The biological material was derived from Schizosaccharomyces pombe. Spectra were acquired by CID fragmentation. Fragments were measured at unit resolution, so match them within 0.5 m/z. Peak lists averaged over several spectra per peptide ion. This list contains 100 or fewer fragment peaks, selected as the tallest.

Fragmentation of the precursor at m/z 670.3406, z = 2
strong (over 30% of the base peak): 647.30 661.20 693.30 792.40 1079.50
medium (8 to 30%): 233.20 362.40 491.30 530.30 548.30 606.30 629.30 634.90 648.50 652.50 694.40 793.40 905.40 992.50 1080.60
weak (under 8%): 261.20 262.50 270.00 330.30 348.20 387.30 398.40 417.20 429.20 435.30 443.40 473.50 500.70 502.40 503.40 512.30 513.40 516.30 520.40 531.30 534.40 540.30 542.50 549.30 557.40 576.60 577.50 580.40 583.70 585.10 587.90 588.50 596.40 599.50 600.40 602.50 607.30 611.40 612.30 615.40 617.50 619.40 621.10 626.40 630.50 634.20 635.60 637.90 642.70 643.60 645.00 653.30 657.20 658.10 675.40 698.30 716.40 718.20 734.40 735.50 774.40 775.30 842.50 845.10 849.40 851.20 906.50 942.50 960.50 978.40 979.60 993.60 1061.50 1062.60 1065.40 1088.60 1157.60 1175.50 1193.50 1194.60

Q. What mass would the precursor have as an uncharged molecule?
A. 1338.667 Da, calculated as (m/z − 1.00728) × 2.

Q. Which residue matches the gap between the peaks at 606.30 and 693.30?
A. The gap amounts to 87.00; the matching residue is serine (S) at residue mass 87.03.

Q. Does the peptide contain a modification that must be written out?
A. No modification to report.

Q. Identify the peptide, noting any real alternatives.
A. FISSLVSDESQK (very high)

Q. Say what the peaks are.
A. 233.20 [a2] | 261.20 [b2] | 348.20 [b3] | 417.20 [b4-H2O] | 435.30 [b4] | 491.30 [y4] | 520.40 [a5] | 530.30 [b5-H2O] | 531.30 [b5-H2O M+1] | 548.30 [b5] | 549.30 [b5 M+1] | 606.30 [y5] | 607.30 [y5 M+1] | 619.40 [a6] | 629.30 [b6-H2O] | 647.30 [b6] | 661.20 [prec-H2O++] | 693.30 [y6] | 694.40 [y6 M+1] | 716.40 [b7-H2O] | 734.40 [b7] | 735.50 [b7 M+1] | 774.40 [y7-H2O] | 792.40 [y7] | 793.40 [y7 M+1] | 849.40 [b8] | 905.40 [y8] | 906.50 [y8 M+1] | 960.50 [b9-H2O] | 978.40 [b9] | 979.60 [b9 M+1] | 992.50 [y9] | 993.60 [y9 M+1] | 1061.50 [y10-H2O] | 1062.60 [y10-H2O M+1] | 1079.50 [y10] | 1080.60 [y10 M+1] | 1193.50 [b11] | 1194.60 [b11 M+1]